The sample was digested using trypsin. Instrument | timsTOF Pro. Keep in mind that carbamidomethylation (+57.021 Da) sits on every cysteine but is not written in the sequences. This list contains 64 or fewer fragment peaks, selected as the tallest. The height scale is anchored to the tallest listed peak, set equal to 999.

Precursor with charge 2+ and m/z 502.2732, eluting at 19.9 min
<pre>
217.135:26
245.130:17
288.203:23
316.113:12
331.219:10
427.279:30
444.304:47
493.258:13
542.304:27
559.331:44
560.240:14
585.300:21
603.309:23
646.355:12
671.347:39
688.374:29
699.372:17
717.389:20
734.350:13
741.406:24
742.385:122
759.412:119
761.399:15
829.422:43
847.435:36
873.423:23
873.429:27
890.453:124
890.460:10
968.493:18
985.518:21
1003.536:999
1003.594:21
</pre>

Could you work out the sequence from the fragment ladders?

The 2+ precursor ion, m/z 502.2732, has neutral mass 1002.532 Da.

y fragments, read from the C-terminus, starting with one water and one proton (19.018):
y2 331.219: +312.201 = a gap consistent with R + R
y3 444.304: +113.085 = L/I
y4 559.331: +115.027 = D
y5 688.374: +129.043 = E
y6 759.412: +71.038 = A
y7 890.453: +131.041 = M
Spacing between the final y ion and MH+: 113.09 = L/I

b ions: N-terminus first, starting mass one proton (1.007):
b2 245.130: +244.123 = a gap that could be F + P, or L/I + M
b(n) 560.240: +315.110 = a gap that could be E + W
b(n) 829.422: +269.182 = a gap that could be L/I + R
What remains between the final b ion and the whole peptide (MH+, less water)? 156.11 = R

b 829.422 plus y 331.219 differs from the neutral mass plus two protons by 156.09 = R

The matched peptide is LMAEDIRR, calculated mass 1002.528 Da. The steps do not tell L from I, so the letters chosen there are not shown by the ladders.

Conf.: very high, 99%
Ions assigned: 217.135 a2; 245.130 b2; 316.113 internal-AED; 331.219 y2; 427.279 y3-NH3; 444.304 y3; 542.304 y4-NH3; 559.331 y4; 560.240 b5; 671.347 y5-NH3; 688.374 y5; 741.406 y6-H2O; 742.385 y6-NH3; 759.412 y6; 829.422 b7; 873.423 y7-NH3; 890.453 y7; 1003.536 prec